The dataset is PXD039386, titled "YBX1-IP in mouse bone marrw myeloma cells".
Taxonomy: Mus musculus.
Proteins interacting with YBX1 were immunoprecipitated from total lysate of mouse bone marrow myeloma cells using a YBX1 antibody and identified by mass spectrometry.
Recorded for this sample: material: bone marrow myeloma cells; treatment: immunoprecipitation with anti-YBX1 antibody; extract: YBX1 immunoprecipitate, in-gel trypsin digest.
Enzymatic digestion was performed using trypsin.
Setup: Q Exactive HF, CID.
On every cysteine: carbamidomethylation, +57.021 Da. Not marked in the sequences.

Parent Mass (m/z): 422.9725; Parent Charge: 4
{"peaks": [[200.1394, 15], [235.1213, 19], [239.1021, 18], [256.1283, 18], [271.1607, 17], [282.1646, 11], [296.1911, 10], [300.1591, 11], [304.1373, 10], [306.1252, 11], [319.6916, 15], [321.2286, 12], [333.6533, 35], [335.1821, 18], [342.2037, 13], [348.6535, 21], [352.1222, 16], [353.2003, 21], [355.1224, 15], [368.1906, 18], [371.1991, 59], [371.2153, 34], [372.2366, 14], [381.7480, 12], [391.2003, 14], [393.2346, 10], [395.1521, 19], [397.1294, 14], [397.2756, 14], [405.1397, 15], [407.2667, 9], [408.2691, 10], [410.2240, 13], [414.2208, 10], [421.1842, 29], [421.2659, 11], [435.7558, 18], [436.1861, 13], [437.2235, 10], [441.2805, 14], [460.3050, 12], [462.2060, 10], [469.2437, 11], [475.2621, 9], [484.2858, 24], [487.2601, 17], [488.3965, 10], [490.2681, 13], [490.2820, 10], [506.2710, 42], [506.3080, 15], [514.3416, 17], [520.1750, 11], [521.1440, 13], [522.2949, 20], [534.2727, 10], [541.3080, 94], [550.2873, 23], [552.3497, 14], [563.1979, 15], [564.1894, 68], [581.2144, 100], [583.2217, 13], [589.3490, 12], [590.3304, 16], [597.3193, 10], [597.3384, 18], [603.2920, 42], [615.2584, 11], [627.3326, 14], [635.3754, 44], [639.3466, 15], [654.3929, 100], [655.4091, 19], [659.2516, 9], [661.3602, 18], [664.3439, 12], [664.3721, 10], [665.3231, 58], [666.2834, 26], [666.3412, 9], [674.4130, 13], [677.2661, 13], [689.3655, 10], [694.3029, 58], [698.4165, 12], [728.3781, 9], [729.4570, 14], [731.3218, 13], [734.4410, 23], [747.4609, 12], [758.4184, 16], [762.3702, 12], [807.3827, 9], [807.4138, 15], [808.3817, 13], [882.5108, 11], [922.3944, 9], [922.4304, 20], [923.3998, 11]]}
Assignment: CPHADILDILGIHSK, almost certain, 99%
Elemental formula: C74H121N21O22S
Calculated monoisotopic mass: 1687.8716 Da
Mass error: -6.3 ppm
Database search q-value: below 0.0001
From protein: UDP-glucose:glycoprotein glucosyltransferase 1 (Uggt2, E9Q4X2)
Location: 574-588
Stretches of unproven order: C1-H3, A4-D5, S14-K15
Identified fragments: y6 at 654.3929 | b5 at 581.2144 | y5 at 541.3080 | y3 at 371.1991 | b6 at 694.3029 | b11 2+ at 603.2920 | PHAD internal at 421.1842 | y4 at 484.2858 | b3 at 395.1521 | y5 2+ at 271.1607 | b5-H2O at 563.1979 | y12-NH3 2+ at 639.3466 | DIL internal at 342.2037 | y8 at 882.5108 | b13 2+ at 728.3781 | b7 at 807.3827 | b8 at 922.3944